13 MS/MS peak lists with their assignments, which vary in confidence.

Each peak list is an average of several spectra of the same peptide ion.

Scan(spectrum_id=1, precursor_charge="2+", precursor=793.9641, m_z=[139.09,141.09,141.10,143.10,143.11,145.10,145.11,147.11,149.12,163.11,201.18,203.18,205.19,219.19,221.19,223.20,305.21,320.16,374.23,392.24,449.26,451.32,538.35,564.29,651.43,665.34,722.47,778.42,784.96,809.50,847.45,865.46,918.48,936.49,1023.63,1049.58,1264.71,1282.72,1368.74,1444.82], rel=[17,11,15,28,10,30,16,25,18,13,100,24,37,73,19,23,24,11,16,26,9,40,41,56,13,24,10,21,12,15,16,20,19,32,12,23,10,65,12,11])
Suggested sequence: [+304.2054]-SGDTLSAISK[+304.2054], 99%
Bond coverage: 9 of 9
From protein: Potassium binding protein Kbp (kbp, P0ADE6)
Residues: 103-112
Labelled peaks: 451.32 is y1; 538.35 is y2; 651.43 is y3; 722.47 is y4; 809.50 is y5; 1023.63 is y7; 392.24 is b1; 449.26 is b2; 564.29 is b3; 665.34 is b4; 778.42 is b5; 865.46 is b6; 936.49 is b7; 1049.58 is b8; 847.45 is b6-18; 918.48 is b7-18; 784.96 is parent-18^2; 305.21 is intact tag

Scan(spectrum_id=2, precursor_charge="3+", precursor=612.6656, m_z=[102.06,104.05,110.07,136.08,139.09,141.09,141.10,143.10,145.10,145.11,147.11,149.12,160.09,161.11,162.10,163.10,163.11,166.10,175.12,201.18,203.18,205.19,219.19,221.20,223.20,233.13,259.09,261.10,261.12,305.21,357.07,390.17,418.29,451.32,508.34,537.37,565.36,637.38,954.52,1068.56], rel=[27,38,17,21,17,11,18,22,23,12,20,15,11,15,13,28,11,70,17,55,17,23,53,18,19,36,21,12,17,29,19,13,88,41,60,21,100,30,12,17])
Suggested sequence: [+304.2054]-LFPYENMEGK[+304.2054], 99%
Bond coverage: 7 of 9
From protein: UPF0227 protein YcfP (ycfP, P0A8E1)
Residues: 92-101
Labelled peaks: 451.32 is y1; 508.34 is y2; 637.38 is y3; 418.29 is b1; 565.36 is b2; 954.52 is b5; 1068.56 is b6; 537.37 is a2; 390.17 is int. PYE; 102.06 is E immonium; 104.05 is M immonium; 136.08 is Y immonium; 305.21 is intact tag

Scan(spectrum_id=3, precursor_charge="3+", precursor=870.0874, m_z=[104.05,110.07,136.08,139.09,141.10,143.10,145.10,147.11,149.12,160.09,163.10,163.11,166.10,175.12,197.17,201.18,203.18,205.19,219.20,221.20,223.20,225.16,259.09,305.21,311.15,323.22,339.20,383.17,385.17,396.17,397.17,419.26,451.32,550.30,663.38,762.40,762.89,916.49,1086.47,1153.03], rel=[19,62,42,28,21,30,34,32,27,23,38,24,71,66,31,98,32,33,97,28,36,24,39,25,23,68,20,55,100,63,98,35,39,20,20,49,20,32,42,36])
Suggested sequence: [+304.2054]-NMLPSLYREDPEFYENMR, 90%
Bond coverage: 5 of 17
From protein: Inducible lysine decarboxylase (cadA, P0A9H3)
Residues: 568-585
Labelled peaks: 175.12 is y1; 419.26 is b1; 550.30 is b2; 663.38 is b3; 762.40 is b10^2; 104.05 is M immonium; 136.08 is Y immonium; 305.21 is intact tag; 762.89 is b10^2 13C

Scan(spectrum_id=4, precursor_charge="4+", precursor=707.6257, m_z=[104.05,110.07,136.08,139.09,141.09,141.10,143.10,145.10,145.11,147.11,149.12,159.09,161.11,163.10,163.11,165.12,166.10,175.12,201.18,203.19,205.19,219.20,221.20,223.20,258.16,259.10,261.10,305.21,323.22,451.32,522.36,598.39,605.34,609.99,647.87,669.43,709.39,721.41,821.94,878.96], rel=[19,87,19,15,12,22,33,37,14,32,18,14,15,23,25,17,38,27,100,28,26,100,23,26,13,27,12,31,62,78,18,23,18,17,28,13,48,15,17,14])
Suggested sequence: [+304.2054]-K[+304.2054]QEDANFSNNAMAEAFK[+304.2054], 90%
Bond coverage: 7 of 16
From protein: Small ribosomal subunit protein bS1 (rpsA, P0AG67)
Residues: 536-552
Labelled peaks: 451.32 is y1; 598.39 is y2; 669.43 is y3; 647.87 is b6^2; 721.41 is b7^2; 821.94 is b9^2; 878.96 is b10^2; 104.05 is M immonium; 305.21 is intact tag

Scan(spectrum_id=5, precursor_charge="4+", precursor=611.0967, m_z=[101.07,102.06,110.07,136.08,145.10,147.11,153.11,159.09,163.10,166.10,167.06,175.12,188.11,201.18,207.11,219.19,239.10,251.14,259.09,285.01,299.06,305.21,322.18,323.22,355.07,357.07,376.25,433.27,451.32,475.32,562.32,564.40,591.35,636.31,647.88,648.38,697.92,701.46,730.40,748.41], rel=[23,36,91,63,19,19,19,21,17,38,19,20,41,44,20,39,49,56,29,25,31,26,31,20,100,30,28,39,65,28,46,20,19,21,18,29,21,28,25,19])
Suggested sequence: [+304.2054]-QEVSFVYDNQLLHLK[+304.2054], 90%
Bond coverage: 6 of 14
From protein: Membrane-bound lysozyme inhibitor of C-type lysozyme (mliC, P28224)
Residues: 51-65
Labelled peaks: 451.32 is y1; 564.40 is y2; 701.46 is y3; 433.27 is b1; 562.32 is b2; 748.41 is b4; 730.40 is b4-18; 101.07 is Q immonium; 102.06 is E immonium; 110.07 is H immonium; 136.08 is Y immonium; 305.21 is intact tag

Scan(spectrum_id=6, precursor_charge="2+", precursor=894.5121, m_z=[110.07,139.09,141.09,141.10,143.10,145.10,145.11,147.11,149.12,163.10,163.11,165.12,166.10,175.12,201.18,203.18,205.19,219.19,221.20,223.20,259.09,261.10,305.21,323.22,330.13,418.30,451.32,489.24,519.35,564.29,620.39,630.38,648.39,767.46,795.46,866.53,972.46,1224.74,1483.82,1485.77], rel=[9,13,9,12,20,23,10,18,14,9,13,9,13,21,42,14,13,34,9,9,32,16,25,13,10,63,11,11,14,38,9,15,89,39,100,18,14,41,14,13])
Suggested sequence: [+304.2054]-SGDPLLSPSAVATLR, 60%
Labelled peaks: 175.12 is y1; 630.38 is y6; 1224.74 is y12; 564.29 is b3; 305.21 is intact tag

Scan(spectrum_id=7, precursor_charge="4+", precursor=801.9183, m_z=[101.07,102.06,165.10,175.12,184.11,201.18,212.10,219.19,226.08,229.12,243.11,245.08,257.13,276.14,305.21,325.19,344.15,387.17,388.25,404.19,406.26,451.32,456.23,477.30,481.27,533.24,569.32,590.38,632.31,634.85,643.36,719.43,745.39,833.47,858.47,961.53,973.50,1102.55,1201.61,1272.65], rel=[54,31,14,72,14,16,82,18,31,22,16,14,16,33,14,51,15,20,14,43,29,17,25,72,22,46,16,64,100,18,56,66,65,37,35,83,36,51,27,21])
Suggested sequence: [+304.2054]-TALENQPNLMIFQQAVEDLIVENDR, 99%
Bond coverage: 16 of 24
From protein: tRNA uridine 5-carboxymethylaminomethyl modification enzyme MnmG (mnmG, P0A6U3)
Residues: 110-134
Labelled peaks: 175.12 is y1; 404.19 is y3; 533.24 is y4; 632.31 is y5; 745.39 is y6; 858.47 is y7; 973.50 is y8; 1102.55 is y9; 1201.61 is y10; 1272.65 is y11; 406.26 is b1; 477.30 is b2; 590.38 is b3; 719.43 is b4; 833.47 is b5; 961.53 is b6; 387.17 is y3-17; 184.11 is int. PN-28; 212.10 is int. PN; 229.12 is int. VE; 243.11 is int. NQ; 245.08 is int. ED; 257.13 is int. QQ; 276.14 is int. FQ; 325.19 is int. PNL; 344.15 is int. VED; 456.23 is int. PNLM; 569.32 is int. PNLMI; 101.07 is Q immonium; 102.06 is E immonium; 305.21 is intact tag

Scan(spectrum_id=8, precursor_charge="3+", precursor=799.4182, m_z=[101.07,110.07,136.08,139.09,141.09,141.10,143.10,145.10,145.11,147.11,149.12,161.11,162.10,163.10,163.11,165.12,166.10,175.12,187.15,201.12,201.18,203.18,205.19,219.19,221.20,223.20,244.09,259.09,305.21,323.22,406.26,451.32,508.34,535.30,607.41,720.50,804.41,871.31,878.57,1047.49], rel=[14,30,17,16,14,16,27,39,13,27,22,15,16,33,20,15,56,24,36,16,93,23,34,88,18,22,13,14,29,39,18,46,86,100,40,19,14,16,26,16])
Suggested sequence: [+304.2054]-TEPGDENN[+0.9840]QDISALVGK[+304.2054], 95% or [+304.2054]-TEPGDEN[+0.9840]NQDISALVGK[+304.2054], 5%
Bond coverage: 9 of 16
From protein: Serine/threonine kinase YeaG (yeaG, P0ACY3)
Residues: 212-228
Labelled peaks (best match): 451.32 is y1; 508.34 is y2; 607.41 is y3; 720.50 is y4; 878.57 is y6; 406.26 is b1; 535.30 is b2; 804.41 is b5; 1047.49 is b7; 101.07 is Q immonium; 305.21 is intact tag

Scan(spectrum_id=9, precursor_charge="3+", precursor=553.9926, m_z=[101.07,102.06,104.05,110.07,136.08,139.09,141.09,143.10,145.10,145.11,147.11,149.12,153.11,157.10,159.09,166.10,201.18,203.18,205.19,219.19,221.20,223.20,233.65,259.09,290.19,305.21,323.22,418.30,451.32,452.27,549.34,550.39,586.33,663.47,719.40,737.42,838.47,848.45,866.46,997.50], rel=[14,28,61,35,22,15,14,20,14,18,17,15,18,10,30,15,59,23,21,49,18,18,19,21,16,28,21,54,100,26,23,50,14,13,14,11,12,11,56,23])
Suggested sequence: [+304.2054]-LMTSEMLVK[+304.2054], 99%
Bond coverage: 7 of 8
From protein: D-alanyl-D-alanine-carboxypeptidase/endopeptidase AmpH (ampH, P0AD70)
Residues: 91-99
Labelled peaks: 451.32 is y1; 550.39 is y2; 663.47 is y3; 418.30 is b1; 549.34 is b2; 737.42 is b4; 866.46 is b5; 997.50 is b6; 719.40 is b4-18; 848.45 is b5-18; 838.47 is a5; 102.06 is E immonium; 104.05 is M immonium; 305.21 is intact tag

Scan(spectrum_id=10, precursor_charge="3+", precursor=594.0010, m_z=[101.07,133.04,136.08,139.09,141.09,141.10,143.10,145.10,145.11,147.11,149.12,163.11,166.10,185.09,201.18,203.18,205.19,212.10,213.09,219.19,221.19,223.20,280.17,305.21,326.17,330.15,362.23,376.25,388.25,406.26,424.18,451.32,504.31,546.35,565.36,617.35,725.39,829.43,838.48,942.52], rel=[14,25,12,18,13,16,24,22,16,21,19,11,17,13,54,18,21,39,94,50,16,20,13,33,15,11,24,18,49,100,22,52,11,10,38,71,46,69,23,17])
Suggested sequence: [+304.2054]-TPNPDILC[+57.0215]NK[+304.2054], 99%
Bond coverage: 7 of 9
From protein: tRNA-specific 2-thiouridylase MnmA (mnmA, P25745)
Residues: 95-104
Labelled peaks: 451.32 is y1; 565.36 is y2; 725.39 is y3; 838.48 is y4; 406.26 is b1; 617.35 is b3; 829.43 is b5; 942.52 is b6; 326.17 is int. PDI; 424.18 is int. PNPD; 133.04 is C(cam) immonium; 305.21 is intact tag

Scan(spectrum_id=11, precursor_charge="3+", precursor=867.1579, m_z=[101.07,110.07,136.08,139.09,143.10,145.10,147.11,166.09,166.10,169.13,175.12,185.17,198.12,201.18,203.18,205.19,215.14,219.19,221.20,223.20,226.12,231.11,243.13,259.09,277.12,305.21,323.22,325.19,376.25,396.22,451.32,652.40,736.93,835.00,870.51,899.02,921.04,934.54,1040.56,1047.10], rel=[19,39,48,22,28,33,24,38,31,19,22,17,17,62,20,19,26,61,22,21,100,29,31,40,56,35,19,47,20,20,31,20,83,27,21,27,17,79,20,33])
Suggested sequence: [+304.2054]-QYTTLEK[+304.2054]PVAGAPQVLEF, 90%
Bond coverage: 8 of 17
From protein: Thiol:disulfide interchange protein DsbA (dsbA, P0AEG4)
Residues: 27-44
Labelled peaks: 166.09 is y1; 1040.56 is b6; 736.93 is b7^2; 835.00 is b9^2; 870.51 is b10^2; 899.02 is b11^2; 934.54 is b12^2; 1047.10 is b14^2; 277.12 is y2-18; 226.12 is int. GAP; 325.19 is int. PQV; 396.22 is int. APQV; 101.07 is Q immonium; 136.08 is Y immonium; 305.21 is intact tag

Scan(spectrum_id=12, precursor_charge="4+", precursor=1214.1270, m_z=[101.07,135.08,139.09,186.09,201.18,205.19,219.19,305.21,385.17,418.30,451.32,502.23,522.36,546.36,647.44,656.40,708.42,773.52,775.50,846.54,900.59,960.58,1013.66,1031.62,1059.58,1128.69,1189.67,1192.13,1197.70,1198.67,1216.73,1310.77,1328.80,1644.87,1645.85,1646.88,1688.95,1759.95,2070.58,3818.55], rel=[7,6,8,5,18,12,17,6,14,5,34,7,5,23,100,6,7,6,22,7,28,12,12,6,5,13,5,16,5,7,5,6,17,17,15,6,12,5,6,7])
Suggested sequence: [+304.2054]-QILLQIDSLSSGGAAAQSTSSDQSGAAASTTPTADAGTANAGAPVK[+304.2054], 85% or [+304.2054]-IQLLQIDSLSSGGAAAQSTSSDQSGAAASTTPTADAGTANAGAPVK[+304.2054], 5%
Bond coverage: 13 of 45
Labelled peaks (best match): 451.32 is y1; 647.44 is y3; 775.50 is y5; 846.54 is y6; 960.58 is y7; 1031.62 is y8; 1189.67 is y10; 1644.87 is y15; 546.36 is b2; 900.59 is b5; 1013.66 is b6; 1128.69 is b7; 1328.80 is b9; 1197.70 is b8-18; 1310.77 is b9-18; 186.09 is int. AN; 385.17 is int. PTAD; 101.07 is Q immonium; 305.21 is intact tag; 1645.85 is y15 13C; 1646.88 is y15 13C2

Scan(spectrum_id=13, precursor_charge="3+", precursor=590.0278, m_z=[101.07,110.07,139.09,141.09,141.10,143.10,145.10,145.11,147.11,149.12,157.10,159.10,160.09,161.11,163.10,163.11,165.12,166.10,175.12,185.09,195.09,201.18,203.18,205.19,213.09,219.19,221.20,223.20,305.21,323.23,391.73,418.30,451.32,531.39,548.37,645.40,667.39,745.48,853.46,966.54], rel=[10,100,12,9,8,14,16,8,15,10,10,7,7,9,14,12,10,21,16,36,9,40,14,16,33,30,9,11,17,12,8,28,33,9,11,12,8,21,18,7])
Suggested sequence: [+304.2054]-LLVDIQHGHK[+304.2054], 99%
Bond coverage: 6 of 9
From protein: Ribosomal RNA large subunit methyltransferase I (rlmI, P75876)
Residues: 192-201
Labelled peaks: 451.32 is y1; 645.40 is y3; 391.73 is y4^2; 418.30 is b1; 531.39 is b2; 745.48 is b4; 101.07 is Q immonium; 110.07 is H immonium; 305.21 is intact tag

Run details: The specimen is from Escherichia coli. Method used for fragmentation: HCD.